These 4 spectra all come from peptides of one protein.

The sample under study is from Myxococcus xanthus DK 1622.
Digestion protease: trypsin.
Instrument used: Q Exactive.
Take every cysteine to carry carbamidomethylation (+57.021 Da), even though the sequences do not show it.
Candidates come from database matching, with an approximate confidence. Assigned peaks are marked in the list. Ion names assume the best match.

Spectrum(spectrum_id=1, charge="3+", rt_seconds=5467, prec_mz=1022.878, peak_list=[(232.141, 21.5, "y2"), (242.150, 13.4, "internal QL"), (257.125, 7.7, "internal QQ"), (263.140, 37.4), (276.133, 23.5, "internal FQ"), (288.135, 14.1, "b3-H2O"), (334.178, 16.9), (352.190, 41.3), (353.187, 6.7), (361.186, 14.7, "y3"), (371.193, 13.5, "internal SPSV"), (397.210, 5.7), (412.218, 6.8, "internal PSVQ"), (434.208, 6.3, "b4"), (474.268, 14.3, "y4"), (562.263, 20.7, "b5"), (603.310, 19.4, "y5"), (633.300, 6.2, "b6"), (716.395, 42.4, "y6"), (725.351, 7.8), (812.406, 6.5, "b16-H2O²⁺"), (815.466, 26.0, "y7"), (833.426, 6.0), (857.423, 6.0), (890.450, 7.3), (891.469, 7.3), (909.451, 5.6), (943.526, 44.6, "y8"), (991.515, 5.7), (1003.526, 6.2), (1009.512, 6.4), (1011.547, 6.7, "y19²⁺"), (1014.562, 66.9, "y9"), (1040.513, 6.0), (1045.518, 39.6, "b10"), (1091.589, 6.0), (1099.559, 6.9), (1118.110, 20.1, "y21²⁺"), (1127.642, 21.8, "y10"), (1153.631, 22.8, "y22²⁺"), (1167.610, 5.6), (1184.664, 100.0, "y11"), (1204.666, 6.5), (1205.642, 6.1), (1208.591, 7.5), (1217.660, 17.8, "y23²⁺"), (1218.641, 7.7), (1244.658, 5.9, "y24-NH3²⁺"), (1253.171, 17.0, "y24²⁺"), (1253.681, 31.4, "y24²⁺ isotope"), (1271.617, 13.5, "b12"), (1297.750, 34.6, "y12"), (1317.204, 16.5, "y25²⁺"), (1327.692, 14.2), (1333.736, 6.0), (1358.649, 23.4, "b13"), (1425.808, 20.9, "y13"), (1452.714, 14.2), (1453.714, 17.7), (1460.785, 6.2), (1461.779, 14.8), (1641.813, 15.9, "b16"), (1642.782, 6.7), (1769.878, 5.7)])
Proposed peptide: ASFQQAQAGRPESPSVQLGLAQVLELEGR, 90%

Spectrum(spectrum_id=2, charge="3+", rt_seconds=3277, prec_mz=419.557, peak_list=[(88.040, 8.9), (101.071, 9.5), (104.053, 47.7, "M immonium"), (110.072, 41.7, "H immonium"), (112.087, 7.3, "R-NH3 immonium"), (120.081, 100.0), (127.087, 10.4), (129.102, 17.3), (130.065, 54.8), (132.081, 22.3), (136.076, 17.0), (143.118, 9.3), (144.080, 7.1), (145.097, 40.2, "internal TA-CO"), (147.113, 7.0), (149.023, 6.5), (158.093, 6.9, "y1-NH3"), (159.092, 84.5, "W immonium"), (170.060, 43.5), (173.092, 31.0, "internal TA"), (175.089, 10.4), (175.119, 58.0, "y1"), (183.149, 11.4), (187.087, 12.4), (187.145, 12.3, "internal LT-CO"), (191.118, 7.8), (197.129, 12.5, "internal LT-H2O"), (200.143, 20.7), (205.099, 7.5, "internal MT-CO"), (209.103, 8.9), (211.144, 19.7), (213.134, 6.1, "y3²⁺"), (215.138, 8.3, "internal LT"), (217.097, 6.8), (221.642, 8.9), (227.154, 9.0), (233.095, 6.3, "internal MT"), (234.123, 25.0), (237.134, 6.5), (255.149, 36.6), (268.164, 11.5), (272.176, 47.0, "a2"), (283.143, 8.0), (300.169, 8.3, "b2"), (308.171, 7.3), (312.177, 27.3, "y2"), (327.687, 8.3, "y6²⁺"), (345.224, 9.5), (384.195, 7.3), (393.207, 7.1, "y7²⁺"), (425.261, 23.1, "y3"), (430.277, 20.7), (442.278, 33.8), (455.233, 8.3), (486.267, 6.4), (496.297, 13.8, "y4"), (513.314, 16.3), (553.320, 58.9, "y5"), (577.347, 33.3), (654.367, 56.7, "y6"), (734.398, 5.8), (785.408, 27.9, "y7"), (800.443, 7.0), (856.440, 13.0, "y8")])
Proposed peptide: WLTAMTGALHR, 99%

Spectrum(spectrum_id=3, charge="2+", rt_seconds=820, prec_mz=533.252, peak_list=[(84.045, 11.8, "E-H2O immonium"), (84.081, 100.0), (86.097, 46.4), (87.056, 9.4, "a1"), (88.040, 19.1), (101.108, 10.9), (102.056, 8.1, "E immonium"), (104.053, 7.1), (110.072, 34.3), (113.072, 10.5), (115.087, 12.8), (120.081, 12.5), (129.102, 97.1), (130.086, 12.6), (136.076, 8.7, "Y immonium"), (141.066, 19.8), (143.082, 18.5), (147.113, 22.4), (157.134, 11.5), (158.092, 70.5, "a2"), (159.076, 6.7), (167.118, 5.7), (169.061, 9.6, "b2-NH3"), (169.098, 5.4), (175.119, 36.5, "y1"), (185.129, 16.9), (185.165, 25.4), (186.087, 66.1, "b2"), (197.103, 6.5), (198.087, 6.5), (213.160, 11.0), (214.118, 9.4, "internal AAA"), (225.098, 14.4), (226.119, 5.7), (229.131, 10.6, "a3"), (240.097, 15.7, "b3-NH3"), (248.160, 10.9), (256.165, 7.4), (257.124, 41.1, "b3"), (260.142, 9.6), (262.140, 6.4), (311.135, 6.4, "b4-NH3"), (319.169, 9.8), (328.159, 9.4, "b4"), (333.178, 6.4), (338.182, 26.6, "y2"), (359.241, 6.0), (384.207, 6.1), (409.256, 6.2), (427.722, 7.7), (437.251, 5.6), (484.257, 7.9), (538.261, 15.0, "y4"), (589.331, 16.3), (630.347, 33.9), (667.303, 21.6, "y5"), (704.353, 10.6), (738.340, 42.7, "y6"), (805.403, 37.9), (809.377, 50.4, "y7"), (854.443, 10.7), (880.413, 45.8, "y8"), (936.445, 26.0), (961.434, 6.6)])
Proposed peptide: NAAAAEAEYR, 99%

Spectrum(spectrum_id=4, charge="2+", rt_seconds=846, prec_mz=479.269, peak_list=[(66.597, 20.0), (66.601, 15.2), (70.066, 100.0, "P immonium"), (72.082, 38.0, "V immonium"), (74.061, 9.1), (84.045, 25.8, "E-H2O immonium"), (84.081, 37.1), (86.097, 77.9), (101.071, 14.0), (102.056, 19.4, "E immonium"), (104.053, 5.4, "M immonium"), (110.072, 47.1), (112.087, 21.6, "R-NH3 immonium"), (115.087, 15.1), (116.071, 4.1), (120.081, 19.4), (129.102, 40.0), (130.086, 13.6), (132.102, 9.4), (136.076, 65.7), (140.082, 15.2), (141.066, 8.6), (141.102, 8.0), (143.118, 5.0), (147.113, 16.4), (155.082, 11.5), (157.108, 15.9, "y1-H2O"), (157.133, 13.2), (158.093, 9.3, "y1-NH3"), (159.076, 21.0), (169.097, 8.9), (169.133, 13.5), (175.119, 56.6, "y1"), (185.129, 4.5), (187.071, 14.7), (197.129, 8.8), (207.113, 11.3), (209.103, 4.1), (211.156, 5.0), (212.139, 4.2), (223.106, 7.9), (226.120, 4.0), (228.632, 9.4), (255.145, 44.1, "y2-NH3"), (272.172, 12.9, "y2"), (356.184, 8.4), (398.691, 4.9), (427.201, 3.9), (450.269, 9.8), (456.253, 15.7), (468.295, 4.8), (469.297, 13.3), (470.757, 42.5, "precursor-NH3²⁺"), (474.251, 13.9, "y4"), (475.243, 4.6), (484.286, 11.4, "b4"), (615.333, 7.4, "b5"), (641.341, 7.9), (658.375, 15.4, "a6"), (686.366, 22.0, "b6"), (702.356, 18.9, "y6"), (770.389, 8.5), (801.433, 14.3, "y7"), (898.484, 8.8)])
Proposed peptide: RVVEMAPR, 99%

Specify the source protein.
Tetratricopeptide repeat protein (MXAN_4561, Q1D3P4).

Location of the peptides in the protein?
ASFQQAQAGRPESPSVQLGLAQVLELEGR (217-245), NAAAAEAEYR (312-321), RVVEMAPR (390-397), WLTAMTGALHR (698-708).

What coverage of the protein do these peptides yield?
58 of 838 residues, which is 7%.